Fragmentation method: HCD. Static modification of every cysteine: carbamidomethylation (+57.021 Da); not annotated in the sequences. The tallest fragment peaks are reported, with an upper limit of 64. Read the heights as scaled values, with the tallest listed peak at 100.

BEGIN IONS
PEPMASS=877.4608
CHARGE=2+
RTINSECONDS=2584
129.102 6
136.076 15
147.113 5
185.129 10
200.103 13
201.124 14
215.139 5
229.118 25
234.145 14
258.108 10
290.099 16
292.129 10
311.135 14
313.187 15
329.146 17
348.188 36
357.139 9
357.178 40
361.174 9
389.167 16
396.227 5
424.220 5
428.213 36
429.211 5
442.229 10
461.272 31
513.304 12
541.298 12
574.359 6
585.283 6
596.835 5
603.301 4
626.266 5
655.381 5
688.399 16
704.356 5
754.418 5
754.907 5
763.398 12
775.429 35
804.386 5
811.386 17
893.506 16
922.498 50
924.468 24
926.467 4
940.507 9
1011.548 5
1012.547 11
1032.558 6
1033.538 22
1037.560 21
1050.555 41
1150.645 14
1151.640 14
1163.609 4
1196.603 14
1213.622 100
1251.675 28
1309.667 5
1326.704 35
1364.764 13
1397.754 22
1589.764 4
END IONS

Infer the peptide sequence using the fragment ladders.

The precursor's neutral mass is 1752.907 Da, given m/z 877.4608 and charge 2+.

y-ion series, C-terminus onward, starting at 19.018 (water plus a proton):
y1 147.113: +128.095 = K
y2 234.145: +87.032 = S
y3 348.188: +114.043 = N
y4 461.272: +113.084 = L/I
y5 574.359: +113.087 = L/I
y6 688.399: +114.040 = N
y7 775.429: +87.030 = S
y8 922.498: +147.069 = F
y9 1050.555: +128.057 = Q
y10 1213.622: +163.067 = Y
y11 1326.704: +113.082 = L/I
y12 1397.754: +71.050 = A
How far from the last y ion to MH+? 356.16 = an open gap

b series, N-terminal residue first, counted from a proton (1.007):
b2 229.118: +228.111 = a gap (could be D + L/I, or E + V, or M + P, in either order)
b3 357.178: +128.060 = Q
b4 428.213: +71.035 = A
b5 541.298: +113.085 = L/I
b6 704.356: +163.058 = Y

Reading, N- to C-terminus: [228.111]QALYQFSNLLNSK (unresolved stretches are given as masses). Read L as L or I.

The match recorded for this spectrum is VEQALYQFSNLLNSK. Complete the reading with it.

VE accounts for the 228.111 gap (calc. 228.111).
Its calculated mass is 1752.905 Da, and the precursor gives 1752.907.

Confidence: 0.99
Explained peaks: 1213.62: y10; 922.50: y8; 1050.56: y9; 357.18: b3; 428.21: b4; 348.19: y3; 775.43: y7; 1326.70: y11; 461.27: y4; 229.12: b2; 1397.75: y12; 1033.54: y9-17; 329.15: int. EQA; 688.40: y6; 313.19: int. QAL; 136.08: imm. Y; 201.12: a2; 234.15: y2; 311.14: int. EQA-18; 1196.60: y10-17; 200.10: int. QA; 513.30: a5; 541.30: b5; 763.40: y13^2; 292.13: int. YQ; 185.13: int. AL; 442.23: int. EQAL; 258.11: int. EQ; 129.10: y1-18; 1032.56: y9-18; 574.36: y5; 704.36: b6; 1309.67: y11-17; 147.11: y1